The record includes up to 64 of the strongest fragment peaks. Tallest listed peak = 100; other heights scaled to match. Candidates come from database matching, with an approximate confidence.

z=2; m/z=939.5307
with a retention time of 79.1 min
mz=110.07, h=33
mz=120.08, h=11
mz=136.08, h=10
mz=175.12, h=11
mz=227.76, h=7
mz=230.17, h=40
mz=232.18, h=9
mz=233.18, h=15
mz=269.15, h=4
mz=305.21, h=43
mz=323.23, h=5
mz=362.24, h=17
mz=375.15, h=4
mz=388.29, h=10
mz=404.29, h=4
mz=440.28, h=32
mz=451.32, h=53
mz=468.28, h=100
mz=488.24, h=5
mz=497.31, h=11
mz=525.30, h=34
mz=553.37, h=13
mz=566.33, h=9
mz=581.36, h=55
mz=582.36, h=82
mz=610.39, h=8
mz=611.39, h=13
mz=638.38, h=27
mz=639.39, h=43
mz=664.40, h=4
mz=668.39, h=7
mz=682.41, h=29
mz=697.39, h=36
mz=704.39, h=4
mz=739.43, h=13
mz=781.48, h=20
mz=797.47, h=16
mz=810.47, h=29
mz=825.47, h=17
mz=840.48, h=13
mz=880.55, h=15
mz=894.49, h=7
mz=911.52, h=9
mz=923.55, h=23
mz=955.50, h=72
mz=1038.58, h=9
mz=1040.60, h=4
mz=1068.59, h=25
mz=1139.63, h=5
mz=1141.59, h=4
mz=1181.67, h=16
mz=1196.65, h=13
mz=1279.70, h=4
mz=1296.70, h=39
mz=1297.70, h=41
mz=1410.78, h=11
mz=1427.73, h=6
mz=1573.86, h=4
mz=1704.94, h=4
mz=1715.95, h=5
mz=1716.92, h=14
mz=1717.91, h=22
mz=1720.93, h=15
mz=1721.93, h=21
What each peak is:
imm Y: 136.08
tag ion: 305.21
internal TGTD: 375.15
a(1)+: 440.28
y(1)+: 451.32
b(1)+: 468.28
a(2)+: 553.37
b(2)+: 581.36
y(2)+: 582.36
b(3)-H2O+: 664.40
b(3)+: 682.41
y(3)+: 697.39
b(4)+: 739.43
y(4)+: 810.47
b(5)+: 840.48
y(5)+: 923.55
b(6)+: 955.50
y(6)+: 1038.58
b(7)+: 1068.59
y(7)+: 1139.63
b(8)+: 1181.67
y(8)+: 1196.65
b(9)+: 1296.70
y(9)+: 1297.70
y(10)+: 1410.78
b(10)+: 1427.73
Proposed sequence: [TMTpro]-YITGTDILDMK[TMTpro] - confident, 99%
Modifications: a TMTpro tag on the N-terminus and a TMTpro tag on K11; Theoretical neutral mass: 1877.0465 Da; Precursor mass error: +0.2 ppm; Bond coverage: 10 of 10; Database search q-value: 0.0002; From protein: Transmembrane emp24 domain-containing protein 5 (TMED5, Q9Y3A6); Species: Homo sapiens; Order not fixed by the main ion series: none

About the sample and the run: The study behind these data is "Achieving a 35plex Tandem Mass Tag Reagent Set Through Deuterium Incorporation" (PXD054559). The biological material was derived from Homo sapiens. Experimental condition: material: cells. Cleaved with trypsin. Fragmentation was carried out by HCD.